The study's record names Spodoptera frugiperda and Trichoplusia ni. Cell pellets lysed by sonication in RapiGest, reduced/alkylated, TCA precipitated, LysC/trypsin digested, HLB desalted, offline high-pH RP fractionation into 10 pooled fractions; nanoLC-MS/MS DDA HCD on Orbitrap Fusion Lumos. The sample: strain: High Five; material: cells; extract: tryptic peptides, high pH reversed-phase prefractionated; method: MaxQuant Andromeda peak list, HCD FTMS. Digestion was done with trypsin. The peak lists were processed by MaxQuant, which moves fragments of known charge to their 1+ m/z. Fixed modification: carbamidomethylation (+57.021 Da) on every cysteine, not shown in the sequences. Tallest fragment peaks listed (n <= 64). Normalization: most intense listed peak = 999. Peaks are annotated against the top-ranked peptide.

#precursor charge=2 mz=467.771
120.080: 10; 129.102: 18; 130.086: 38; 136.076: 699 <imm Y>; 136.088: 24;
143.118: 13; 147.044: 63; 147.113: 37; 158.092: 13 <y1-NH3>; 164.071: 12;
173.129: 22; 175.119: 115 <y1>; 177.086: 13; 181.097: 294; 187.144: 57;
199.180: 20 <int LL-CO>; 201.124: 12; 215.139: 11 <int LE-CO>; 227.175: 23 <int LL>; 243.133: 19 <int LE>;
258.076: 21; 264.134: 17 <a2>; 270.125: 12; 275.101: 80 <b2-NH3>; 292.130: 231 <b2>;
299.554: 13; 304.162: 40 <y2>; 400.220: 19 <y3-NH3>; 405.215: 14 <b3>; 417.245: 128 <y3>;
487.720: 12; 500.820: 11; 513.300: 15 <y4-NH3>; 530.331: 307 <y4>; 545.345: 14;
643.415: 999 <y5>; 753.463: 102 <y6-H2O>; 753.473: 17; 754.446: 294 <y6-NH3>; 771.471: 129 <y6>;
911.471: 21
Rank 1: YQLLLER, 99%
Modified residues: none
Chemical formula: C43H71N11O12
Matched intensity: 82%
Cleavages seen: 6 of 6
Measured neutral mass: 933.527 Da
Stretches of unproven order: none